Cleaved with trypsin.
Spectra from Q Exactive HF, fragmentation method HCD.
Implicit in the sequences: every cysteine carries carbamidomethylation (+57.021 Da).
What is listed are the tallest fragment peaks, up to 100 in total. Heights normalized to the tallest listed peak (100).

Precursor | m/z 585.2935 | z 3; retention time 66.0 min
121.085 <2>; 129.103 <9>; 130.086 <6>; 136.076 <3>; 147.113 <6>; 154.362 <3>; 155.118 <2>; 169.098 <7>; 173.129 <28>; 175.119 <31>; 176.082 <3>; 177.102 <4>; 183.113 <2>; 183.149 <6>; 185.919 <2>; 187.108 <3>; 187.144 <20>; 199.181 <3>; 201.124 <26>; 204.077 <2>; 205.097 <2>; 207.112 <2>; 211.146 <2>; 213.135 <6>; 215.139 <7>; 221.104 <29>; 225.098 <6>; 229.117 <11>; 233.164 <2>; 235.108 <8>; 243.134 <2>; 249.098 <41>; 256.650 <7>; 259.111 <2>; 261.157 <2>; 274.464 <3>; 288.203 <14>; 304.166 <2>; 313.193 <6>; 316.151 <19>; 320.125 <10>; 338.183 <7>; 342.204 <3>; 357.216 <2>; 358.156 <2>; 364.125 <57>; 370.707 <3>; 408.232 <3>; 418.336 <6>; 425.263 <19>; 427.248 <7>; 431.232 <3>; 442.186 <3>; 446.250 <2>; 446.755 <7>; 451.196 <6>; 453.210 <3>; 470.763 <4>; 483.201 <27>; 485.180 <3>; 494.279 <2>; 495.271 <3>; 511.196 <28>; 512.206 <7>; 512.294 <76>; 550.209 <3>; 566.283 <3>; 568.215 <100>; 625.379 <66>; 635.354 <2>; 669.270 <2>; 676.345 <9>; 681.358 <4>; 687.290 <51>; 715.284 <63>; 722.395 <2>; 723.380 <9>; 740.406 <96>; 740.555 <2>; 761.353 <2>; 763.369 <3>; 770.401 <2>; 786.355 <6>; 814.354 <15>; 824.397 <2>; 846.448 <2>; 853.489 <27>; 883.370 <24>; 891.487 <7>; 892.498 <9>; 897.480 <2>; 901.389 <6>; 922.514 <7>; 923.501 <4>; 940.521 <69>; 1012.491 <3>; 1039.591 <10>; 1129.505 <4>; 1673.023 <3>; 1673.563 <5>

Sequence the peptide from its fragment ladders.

The precursor at m/z 585.2935, charge 3+, has a neutral mass of 1752.859 Da.

We read the y series from the C-terminus, starting from water plus a proton (19.018):
y1 175.119: +156.101 = R
y2 288.203: +113.084 = L/I
y3 425.263: +137.060 = H
y4 512.294: +87.031 = S
y5 625.379: +113.085 = L/I
y6 740.406: +115.027 = D
y7 853.489: +113.083 = L/I
y8 940.521: +87.032 = S
y9 1039.591: +99.070 = V
Step from the final y ion to the whole peptide (MH+): 714.27 = a gap that this step does not resolve

b series read N-terminus first; origin at a proton (1.007):
b2 249.098: +248.091 = a gap that could be M(+15.99) + T
b3 364.125: +115.027 = D
b4 511.196: +147.071 = F
b5 568.215: +57.019 = G
b6 715.284: +147.069 = F
b7 814.354: +99.070 = V
b8 901.389: +87.035 = S
b10 1129.505: +228.116 = a gap that could be D + L/I, or E + V

Reading, N- to C-terminus: [gap 248.091]DFGFVSLDLSHLR (unresolved stretches are given as masses). Read L as L or I.

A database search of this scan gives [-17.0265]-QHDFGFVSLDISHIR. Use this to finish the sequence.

Gap 248.091 -> [-17.0265]-QH (248.091)
Its calculated mass is 1752.858 Da, and the precursor gives 1752.859.

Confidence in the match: 99%
Explained peaks:
m/z 175.119: y1
m/z 288.203: y2
m/z 425.263: y3
m/z 213.135: y3++
m/z 512.294: y4
m/z 256.650: y4++
m/z 625.379: y5
m/z 313.193: y5++
m/z 740.406: y6
m/z 370.707: y6++
m/z 853.489: y7
m/z 427.248: y7++
m/z 940.521: y8
m/z 470.763: y8++
m/z 1039.591: y9
m/z 249.098: b2
m/z 364.125: b3
m/z 511.196: b4
m/z 568.215: b5
m/z 715.284: b6
m/z 814.354: b7
m/z 901.389: b8
m/z 451.196: b8++
m/z 1129.505: b10
m/z 408.232: y3-NH3
m/z 494.279: y4-H2O
m/z 495.271: y4-NH3
m/z 722.395: y6-H2O
m/z 723.380: y6-NH3
m/z 922.514: y8-H2O
m/z 923.501: y8-NH3
m/z 550.209: b5-H2O
m/z 883.370: b8-H2O
m/z 442.186: b8-H2O++
m/z 221.104: a2
m/z 483.201: a4
m/z 687.290: a6
m/z 786.355: a7
m/z 169.098: internal VS-H2O
m/z 173.129: internal SL-CO
m/z 177.102: internal FG-CO
m/z 183.113: internal SL-H2O
m/z 187.108: internal VS
m/z 201.124: internal SL
m/z 205.097: internal FG
m/z 225.098: internal SH
m/z 229.117: internal LD
m/z 304.166: internal GFV
m/z 316.151: internal SLD
m/z 320.125: internal DFG
m/z 338.183: internal ISH
m/z 342.204: internal LDI
m/z 453.210: internal DISH